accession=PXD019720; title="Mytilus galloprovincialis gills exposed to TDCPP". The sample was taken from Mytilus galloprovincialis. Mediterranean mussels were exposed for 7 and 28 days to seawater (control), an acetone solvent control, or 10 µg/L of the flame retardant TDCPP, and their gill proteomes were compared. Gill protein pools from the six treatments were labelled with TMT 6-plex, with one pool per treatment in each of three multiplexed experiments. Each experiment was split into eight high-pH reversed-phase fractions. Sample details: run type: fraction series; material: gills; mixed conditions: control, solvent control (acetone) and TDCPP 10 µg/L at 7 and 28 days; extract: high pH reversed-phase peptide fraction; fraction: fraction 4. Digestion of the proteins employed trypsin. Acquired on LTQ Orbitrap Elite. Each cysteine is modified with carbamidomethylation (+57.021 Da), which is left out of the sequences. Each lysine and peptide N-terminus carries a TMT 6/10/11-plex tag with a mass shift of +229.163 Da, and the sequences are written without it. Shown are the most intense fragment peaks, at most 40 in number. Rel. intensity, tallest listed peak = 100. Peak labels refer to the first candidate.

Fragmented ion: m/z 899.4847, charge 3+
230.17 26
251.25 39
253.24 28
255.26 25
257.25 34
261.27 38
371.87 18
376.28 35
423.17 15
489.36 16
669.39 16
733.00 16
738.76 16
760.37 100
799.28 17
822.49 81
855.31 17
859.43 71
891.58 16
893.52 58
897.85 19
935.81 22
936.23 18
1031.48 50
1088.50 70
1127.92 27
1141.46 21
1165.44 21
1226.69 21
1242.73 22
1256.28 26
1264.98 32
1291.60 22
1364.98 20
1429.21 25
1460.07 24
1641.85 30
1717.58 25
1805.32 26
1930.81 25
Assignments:
m/z 230.17: intact tag
m/z 376.28: y1
m/z 489.36: y2
m/z 760.37: b5
m/z 822.49: y5
m/z 859.43: b6
m/z 893.52: y6
m/z 1031.48: b8
m/z 1088.50: b9
First choice: SQDAEVGDGTTSVTLLAGEFLK
Reliability: very likely
PTMs: only the fixed ones; Formula: C112[13C]8H196N26[15N]2O41; Explained intensity: 41%; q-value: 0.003; Source protein: T-complex protein 1 subunit eta (MGAL_10B032682, A0A8B6BET1); Protein's organism: Mytilus galloprovincialis; Order taken from the database: S1-E5, G7-D8, T10-L16, G18-F20